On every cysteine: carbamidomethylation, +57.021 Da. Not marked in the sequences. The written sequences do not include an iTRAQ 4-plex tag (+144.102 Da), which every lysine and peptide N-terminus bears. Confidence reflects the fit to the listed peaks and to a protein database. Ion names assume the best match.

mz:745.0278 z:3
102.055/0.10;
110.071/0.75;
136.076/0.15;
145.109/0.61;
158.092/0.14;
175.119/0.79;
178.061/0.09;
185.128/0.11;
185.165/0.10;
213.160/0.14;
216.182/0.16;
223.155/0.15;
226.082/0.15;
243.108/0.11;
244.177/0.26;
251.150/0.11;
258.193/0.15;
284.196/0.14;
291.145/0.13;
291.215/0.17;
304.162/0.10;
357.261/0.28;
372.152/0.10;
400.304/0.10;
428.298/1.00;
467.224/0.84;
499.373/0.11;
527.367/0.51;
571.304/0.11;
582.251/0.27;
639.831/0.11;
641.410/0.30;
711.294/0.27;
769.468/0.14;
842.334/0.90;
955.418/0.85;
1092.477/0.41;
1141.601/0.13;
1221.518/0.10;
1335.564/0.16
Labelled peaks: y1 = 175.119, y2 = 304.162, y3 = 467.224, y4 = 582.251, y5 = 711.294, y6 = 842.334, y7 = 955.418, y8 = 1092.477, y9 = 1221.518, y10 = 1335.564, b1 = 244.177, b2 = 357.261, b3 = 428.298, b4 = 527.367, b5 = 641.410, b6 = 769.468, b9 = 1141.601, b10++ = 639.831, y1-NH3 = 158.092, a1 = 216.182, a3 = 400.304, a4 = 499.373, internal LA = 185.128, internal HL-CO = 223.155, internal NQ = 243.108, internal HL = 251.150, internal LAV = 284.196, internal NQE = 372.152, imm(E) = 102.055, imm(H) = 110.071, imm(Y) = 136.076, cleaved tag = 145.109
Ranking: {"VLAVNQENEHLMEDYER": "near certain"}
Modifications: only the fixed ones
Elemental formula: C92[13C]3H149N26[15N]O33S
Monoisotopic mass: 2232.0603 Da
Precursor error: +0.6 ppm
Matched intensity: 91%
Backbone bonds with an ion: 16 of 16
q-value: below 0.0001
Protein's organism: Mus musculus
Precursor neutral mass: 2232.062 Da
Stretches of unproven order: none

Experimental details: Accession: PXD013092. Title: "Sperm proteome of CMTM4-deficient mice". This one is from Mus musculus. Sample details: material: sperm; itraq mix: Cmtm4 knockout and wild type. The digesting enzyme was trypsin. The measurements were made on Q Exactive.